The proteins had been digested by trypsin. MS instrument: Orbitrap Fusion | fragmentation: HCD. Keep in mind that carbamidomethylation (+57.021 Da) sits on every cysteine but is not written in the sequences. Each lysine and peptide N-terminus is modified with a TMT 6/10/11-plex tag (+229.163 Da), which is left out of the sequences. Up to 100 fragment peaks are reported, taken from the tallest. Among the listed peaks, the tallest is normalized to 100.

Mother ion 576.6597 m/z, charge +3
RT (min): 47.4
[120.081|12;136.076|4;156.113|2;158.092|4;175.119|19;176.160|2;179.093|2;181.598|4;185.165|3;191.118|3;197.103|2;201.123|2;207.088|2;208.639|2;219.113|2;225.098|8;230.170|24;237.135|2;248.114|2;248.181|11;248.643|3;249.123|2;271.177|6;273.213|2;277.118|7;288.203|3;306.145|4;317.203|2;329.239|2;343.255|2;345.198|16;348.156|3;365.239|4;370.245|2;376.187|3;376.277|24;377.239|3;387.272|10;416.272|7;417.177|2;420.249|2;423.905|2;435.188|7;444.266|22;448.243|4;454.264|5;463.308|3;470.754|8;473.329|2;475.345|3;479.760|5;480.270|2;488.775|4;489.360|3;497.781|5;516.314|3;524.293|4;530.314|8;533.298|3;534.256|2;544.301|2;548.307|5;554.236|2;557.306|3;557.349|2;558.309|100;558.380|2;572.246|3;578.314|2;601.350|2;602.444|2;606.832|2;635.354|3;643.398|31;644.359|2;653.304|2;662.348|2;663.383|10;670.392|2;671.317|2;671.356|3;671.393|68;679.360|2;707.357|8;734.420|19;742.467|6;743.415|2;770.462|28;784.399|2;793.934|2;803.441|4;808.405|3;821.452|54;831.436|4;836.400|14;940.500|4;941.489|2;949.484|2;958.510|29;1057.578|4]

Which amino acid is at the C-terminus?
Arginine, written R.

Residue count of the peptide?
Number of residues: 13.

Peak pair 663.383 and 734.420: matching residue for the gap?
The gap equals 71.037 and corresponds to alanine (A), which has a residue mass of 71.037.

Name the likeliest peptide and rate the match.
DVNLVHSAFEVLR
Assignment confidence: 0.99

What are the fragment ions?
120.081  F immonium
158.092  y1-NH3
175.119  y1
191.118  int. AF-CO
197.103  int. HS-CO
207.088  int. HS-H2O
219.113  int. AF
225.098  int. HS
230.170  intact tag
237.135  int. VH
249.123  int. FE-CO
271.177  y2-NH3
277.118  int. FE
288.203  y2
306.145  int. SAF
317.203  a1
345.198  b1
348.156  int. AFE
370.245  y3-NH3
376.187  int. FEV
387.272  y3
416.272  a2
435.188  int. SAFE
444.266  b2
454.264  b6(2+)
470.754  y8-H2O(2+)
479.760  y8(2+)
488.775  b7-H2O(2+)
497.781  b7(2+)
516.314  y4
524.293  b8-H2O(2+)
530.314  a3
533.298  b8(2+)
558.309  b3
606.832  b9(2+)
643.398  a4
662.348  b10-H2O(2+)
663.383  y5
671.356  b10(2+)
671.393  b4
734.420  y6
742.467  a5
770.462  b5
803.441  y7-H2O
821.452  y7
940.500  y8-H2O
941.489  y8-NH3
958.510  y8
1057.578  y9

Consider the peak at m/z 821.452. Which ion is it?
Peak at m/z 821.452, assigned y7: the last 7 residues (SAFEVLR), charge 1+.